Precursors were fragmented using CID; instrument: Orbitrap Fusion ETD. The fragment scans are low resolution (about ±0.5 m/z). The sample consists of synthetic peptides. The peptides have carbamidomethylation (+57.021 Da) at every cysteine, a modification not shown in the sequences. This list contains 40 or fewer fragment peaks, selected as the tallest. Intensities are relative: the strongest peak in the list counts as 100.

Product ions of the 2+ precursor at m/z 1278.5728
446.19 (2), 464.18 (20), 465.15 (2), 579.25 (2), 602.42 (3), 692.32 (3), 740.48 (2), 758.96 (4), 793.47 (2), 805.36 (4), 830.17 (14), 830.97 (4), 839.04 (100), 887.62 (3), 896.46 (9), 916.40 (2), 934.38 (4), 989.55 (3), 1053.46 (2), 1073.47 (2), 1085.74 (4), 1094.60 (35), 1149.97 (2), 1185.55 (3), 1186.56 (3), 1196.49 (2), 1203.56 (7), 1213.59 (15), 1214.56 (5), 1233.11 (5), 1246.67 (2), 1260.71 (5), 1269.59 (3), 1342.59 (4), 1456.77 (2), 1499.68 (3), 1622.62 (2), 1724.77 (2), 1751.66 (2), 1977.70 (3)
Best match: (-17.03)-QQEPLGEDCPSELREIIDECR
Conf.: very strong
Modifications: cyclisation to pyroglutamate on the N-terminus | Calculated mass: 2555.1268 Da | Error: +1.7 ppm | Share of listed intensity explained: 75% | Bonds covered: 9 of 20 | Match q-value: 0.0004 | Order not shown by the fragments: Q1-E3, P4-E7, P10-E12, L13-R14, I17-D18, E19-R21
Assignments: {"y3-H2O": 446.19, "y3": 464.18, "y3 iso1": 465.15, "y5": 692.32, "y12++": 758.96, "y6": 805.36, "y13-H2O++": 830.17, "y13++": 839.04, "y14++": 896.46, "y7-H2O": 916.40, "y7": 934.38, "y8-NH3": 1073.47, "y18++": 1094.60, "y9-H2O": 1185.55, "a11": 1196.49, "y9": 1203.56, "p-H2O++": 1269.59, "y12-NH3": 1499.68, "b14": 1622.62, "b15": 1751.66}